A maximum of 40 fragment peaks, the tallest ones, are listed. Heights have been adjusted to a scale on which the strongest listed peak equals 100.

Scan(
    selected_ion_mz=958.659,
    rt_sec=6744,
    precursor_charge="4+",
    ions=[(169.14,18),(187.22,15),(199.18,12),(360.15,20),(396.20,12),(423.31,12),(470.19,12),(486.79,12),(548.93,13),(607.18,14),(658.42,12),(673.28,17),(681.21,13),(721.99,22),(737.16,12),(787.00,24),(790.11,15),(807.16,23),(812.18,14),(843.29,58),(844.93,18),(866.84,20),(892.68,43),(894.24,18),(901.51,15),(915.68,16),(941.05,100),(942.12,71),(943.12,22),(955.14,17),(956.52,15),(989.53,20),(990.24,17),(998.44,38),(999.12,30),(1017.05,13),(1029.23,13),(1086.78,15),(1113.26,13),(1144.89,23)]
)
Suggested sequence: DDNEGEDDEEDDEDDVDPVIENENIPLRDTTNR
Est. probability: 60%
Measured neutral mass: 3830.607 Da
Ions assigned: 486.79 y8++, 721.99 y12++, 843.29 y14++, 892.68 y15++, 941.05 y16++, 989.53 y17-H2O++, 998.44 y17++

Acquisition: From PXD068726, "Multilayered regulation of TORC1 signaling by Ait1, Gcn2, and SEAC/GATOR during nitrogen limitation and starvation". This sample is of Saccharomyces cerevisiae origin. The protease used was trypsin. Spectrometer: Orbitrap Fusion Lumos. Fragment tolerance: 0.5 m/z.